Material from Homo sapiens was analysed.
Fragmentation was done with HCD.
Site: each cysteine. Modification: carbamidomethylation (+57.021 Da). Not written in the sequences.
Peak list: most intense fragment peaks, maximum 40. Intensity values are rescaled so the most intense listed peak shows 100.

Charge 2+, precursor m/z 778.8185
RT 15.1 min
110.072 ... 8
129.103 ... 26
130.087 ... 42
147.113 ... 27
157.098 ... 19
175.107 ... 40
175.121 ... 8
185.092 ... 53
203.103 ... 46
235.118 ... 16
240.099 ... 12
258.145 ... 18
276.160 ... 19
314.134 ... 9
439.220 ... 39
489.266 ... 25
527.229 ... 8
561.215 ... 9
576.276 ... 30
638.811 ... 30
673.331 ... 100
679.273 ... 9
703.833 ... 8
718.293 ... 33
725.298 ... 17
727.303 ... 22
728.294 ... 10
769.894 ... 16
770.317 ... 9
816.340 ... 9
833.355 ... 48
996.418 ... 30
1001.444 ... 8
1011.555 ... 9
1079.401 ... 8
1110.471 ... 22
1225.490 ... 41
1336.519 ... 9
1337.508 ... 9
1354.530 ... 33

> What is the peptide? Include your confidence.
TTEN[+0.9840]NYCPHYEK (strong, 95%)

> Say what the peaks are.
H immonium at 110.072; y1-H2O+ at 129.103; y1-NH3+ at 130.087; y1+ at 147.113; a2+ at 175.107; b2-H2O+ at 185.092; b2+ at 203.103; int PH at 235.118; y2-H2O+ at 258.145; y2+ at 276.160; b3-H2O+ at 314.134; y3+ at 439.220; b5+ at 561.215; y4+ at 576.276; y5+ at 673.331; y11++ at 728.294; prec-NH3++ at 770.317; y6-NH3+ at 816.340; y6+ at 833.355; y7+ at 996.418; y8+ at 1110.471; y9+ at 1225.490; y10-H2O+ at 1336.519; y10-NH3+ at 1337.508; y10+ at 1354.530

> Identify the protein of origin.
Ephrin-B1 (EFNB1, P98172), residues 308 to 319.

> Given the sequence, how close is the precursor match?
Referenced to the computed m/z of 778.8197, the error is -1.6 ppm.